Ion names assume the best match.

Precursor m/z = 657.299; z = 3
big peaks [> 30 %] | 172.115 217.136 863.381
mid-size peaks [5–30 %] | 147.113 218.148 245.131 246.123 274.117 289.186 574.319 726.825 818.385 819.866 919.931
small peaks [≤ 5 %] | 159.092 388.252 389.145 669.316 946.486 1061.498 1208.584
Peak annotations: y1 +K = 147.11, y2 +A = 218.15, y3 +A = 289.19, y4 +V = 388.25, y6 +GE = 574.32, y8 +ED = 818.39, y9 +K = 946.49, y10 +D = 1061.50, y11 +F = 1208.58, y12^2 +E = 669.32, y13^2 +D = 726.83, y14^2 +W = 819.87, y15^2 +S = 863.38, y16^2 +L = 919.93, b2 +ML = 245.13, a2 = 217.14, int SW-CO = 246.12, int SW = 274.12, int SWD = 389.15, Imm-W = 159.09
Match: MLSWDEFDKEDGEVAAK
ID confidence: 85%
Lower-ranked matches: MLSWDEFDKEDGEAVAK (10%)
PTMs: none
Formula: C86H128N20O31S
Explained intensity: 89%
Precursor neutral mass: 1968.875 Da
Order not fixed by the main ion series: E10-D11, G12-E13

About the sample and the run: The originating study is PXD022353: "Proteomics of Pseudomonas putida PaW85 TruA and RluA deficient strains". Species: Pseudomonas putida KT2440. Sample details: strain: PaW85 (KT2440 isogenic); material: whole cells; genotype: wild type; medium: M9 glucose + casamino acids; time: mid-log phase. Digestion: trypsin. MS instrument: LTQ Orbitrap XL.